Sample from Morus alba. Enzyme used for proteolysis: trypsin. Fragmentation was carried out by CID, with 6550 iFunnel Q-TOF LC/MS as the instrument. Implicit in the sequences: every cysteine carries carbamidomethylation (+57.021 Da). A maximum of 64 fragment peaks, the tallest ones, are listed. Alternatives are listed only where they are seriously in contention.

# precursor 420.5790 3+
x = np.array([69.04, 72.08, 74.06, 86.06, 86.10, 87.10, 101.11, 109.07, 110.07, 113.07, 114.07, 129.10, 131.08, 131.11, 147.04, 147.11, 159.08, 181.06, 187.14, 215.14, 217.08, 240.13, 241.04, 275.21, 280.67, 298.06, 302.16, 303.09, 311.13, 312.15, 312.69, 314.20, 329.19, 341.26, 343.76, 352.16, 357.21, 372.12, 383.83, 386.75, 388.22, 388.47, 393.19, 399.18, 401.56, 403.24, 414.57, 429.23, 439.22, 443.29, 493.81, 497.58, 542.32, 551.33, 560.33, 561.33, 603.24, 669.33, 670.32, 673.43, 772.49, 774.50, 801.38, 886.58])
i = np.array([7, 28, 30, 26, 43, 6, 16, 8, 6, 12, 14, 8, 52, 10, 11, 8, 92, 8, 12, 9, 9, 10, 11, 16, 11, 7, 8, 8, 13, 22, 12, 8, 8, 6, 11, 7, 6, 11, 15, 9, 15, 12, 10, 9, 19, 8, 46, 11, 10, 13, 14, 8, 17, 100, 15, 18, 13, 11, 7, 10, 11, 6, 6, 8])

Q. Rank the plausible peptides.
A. GTDTIVLGVEKK - 99%

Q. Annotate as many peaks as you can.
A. y_10²⁺ (551.33) | b_2 (159.08) | a_2 (131.08) | prec-H2O³⁺ (414.57) | L/I immonium (86.10) | y_1²⁺ (74.06) | V immonium (72.08) | y_5-H2O (542.32) | K immonium (101.11) | y_2 (275.21) | y_5 (560.33) | y_9²⁺ (493.81) | y_8²⁺ (443.29) | TI-CO internal (187.14) | DTIV internal (429.23) | y_5²⁺ (280.67) | y_7 (772.49) | y_6 (673.43) | TI internal (215.14) | TD internal (217.08) | y_7²⁺ (386.75) | y_1-H2O (129.10) | TIV internal (314.20) | y_1 (147.11) | VEK internal (357.21)

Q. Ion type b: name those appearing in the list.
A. b2.

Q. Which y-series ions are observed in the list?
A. y1, y2, y5, y6, y7, y8, y9 and y10.

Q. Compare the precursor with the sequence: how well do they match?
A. theoretical_mz=420.5784; error=+1.5 ppm.

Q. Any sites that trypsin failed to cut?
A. 1, C-terminal to K11.